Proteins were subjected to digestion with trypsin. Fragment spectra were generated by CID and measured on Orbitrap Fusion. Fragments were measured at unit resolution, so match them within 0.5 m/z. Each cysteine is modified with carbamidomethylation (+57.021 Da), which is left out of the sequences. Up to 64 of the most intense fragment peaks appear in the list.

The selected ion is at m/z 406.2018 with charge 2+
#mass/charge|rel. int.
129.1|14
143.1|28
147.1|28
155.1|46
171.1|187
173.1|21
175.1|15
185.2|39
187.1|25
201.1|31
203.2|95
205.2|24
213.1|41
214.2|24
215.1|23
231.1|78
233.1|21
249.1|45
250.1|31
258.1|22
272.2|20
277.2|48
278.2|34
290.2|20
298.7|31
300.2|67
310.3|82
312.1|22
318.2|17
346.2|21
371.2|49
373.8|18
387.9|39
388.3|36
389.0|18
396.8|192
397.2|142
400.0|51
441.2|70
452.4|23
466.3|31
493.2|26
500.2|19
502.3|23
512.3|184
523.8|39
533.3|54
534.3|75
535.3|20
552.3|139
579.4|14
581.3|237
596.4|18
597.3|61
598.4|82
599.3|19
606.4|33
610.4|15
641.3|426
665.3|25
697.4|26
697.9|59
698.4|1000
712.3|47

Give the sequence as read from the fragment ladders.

With m/z 406.2018 and charge 2+, the precursor has a neutral mass of 810.389 Da.

y-ion ladder, read starting at the C-terminus, from H2O plus a proton (19.018):
y1 147.1: +128.1 = K/Q
y2 310.3: +163.2 = Y
y3 441.2: +130.9 = M
y4 512.3: +71.1 = A
y5 641.3: +129.0 = E
y6 698.4: +57.1 = G
Step from the last y ion to MH+: 113.0 = L/I

b series from the N-terminal end, starting value H+ (1.007):
b2 171.1: +170.1 = a gap, perhaps A + V, or G + L/I
b3 300.2: +129.1 = E
b4 371.2: +71.0 = A
b5 502.3: +131.1 = M
b6 665.3: +163.0 = Y
Step from the final b ion to the whole peptide (MH+ - H2O): 128.1 = K/Q

Matched peptide: IGEAMYK. Calculated mass: 810.395 Da. The mass differences alone cannot distinguish L from I or K from Q.

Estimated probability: 0.99
Fragment annotation: {"147.1": "y(1)", "310.3": "y(2)", "441.2": "y(3)", "512.3": "y(4)", "641.3": "y(5)", "698.4": "y(6)", "171.1": "b(2)", "300.2": "b(3)", "371.2": "b(4)", "502.3": "b(5)", "665.3": "b(6)", "143.1": "a(2)", "272.2": "a(3)", "397.2": "p-18(2+)"}